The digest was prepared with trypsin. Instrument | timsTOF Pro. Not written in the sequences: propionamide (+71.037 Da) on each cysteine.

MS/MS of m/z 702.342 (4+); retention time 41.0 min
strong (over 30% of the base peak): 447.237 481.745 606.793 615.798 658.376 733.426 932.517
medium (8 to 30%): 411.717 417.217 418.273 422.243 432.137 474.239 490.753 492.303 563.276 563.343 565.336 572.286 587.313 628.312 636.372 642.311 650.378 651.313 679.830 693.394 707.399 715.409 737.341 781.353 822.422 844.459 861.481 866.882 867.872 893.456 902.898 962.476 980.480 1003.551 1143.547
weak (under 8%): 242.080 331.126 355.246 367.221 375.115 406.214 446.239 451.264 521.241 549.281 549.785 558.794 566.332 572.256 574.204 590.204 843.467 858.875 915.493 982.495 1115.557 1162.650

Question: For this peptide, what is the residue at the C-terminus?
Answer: It is lysine (K).

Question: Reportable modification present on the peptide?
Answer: No reportable modification.

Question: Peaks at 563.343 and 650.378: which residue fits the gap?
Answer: The peaks are 87.035 apart, matching serine (S) with residue mass 87.032.

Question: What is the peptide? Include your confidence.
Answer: RVVHASGDASYSAGDSGDAAAQPAFTGIK
How sure: confident, 99%

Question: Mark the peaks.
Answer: {"y4": 418.27, "y5": 565.34, "y6": 636.37, "y7": 733.43, "y7(2+)": 367.22, "y8": 861.48, "y9": 932.52, "y10": 1003.55, "b3": 355.25, "b4": 492.30, "b5": 563.34, "b6": 650.38, "b7": 707.40, "b8": 822.42, "b8(2+)": 411.72, "b9": 893.46, "b9(2+)": 447.24, "b10": 980.48, "b10(2+)": 490.75, "b11": 1143.55, "b11(2+)": 572.29, "b12(2+)": 615.80, "b13(2+)": 651.31, "b14(2+)": 679.83, "b15(2+)": 737.34, "b18(2+)": 866.88, "y7-H2O": 715.41, "y8-H2O": 843.47, "y8-NH3": 844.46, "y8-H2O(2+)": 422.24, "y9-NH3": 915.49, "b10-H2O": 962.48, "b10-H2O(2+)": 481.75, "b11-H2O(2+)": 563.28, "b12-H2O(2+)": 606.79, "b13-H2O(2+)": 642.31, "a11": 1115.56, "internal-ASGD": 331.13, "internal-DSGD": 375.12, "internal-PAFT": 417.22, "internal-PAFTG": 474.24}

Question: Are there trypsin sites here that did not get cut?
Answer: missed=1; after R1.

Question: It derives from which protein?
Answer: Band 4.1-like protein 3 (EPB41L3, Q9Y2J2), residues 862 to 890.